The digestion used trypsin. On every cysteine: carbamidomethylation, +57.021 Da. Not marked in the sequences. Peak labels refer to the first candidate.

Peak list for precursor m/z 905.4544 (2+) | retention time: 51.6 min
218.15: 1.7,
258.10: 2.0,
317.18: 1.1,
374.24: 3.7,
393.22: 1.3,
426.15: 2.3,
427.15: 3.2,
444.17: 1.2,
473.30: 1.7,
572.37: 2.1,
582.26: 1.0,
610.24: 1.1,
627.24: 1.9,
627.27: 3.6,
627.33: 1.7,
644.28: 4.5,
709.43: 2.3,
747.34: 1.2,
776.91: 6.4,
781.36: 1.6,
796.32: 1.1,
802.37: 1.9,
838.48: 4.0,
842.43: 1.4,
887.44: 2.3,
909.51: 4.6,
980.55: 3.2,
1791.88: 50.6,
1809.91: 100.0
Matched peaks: 218.15: y2+, 374.24: y4+, 473.30: y5+, 572.37: y6+, 709.43: y7+, 838.48: y8+, 909.51: y9+, 980.55: y10+, 627.33: y12++, 776.91: y15++, 444.17: b4+, 644.28: b6+, 747.34: b14++, 426.15: b4-H2O+, 427.15: b4-NH3+, 627.27: b6-NH3+, 1809.91: precursor+, 393.22: int. HVVG
Ranking:
1) QEGELSWAAEHVVGVAK: 99%
Formula: C80H124N22O26
Error: -6.3 ppm
Intensity explained: 69%
Bond coverage: 13 of 16
Precursor neutral mass: 1808.894 Da
Residues the ladder does not order: Q1-E2, G3-E4, A16-K17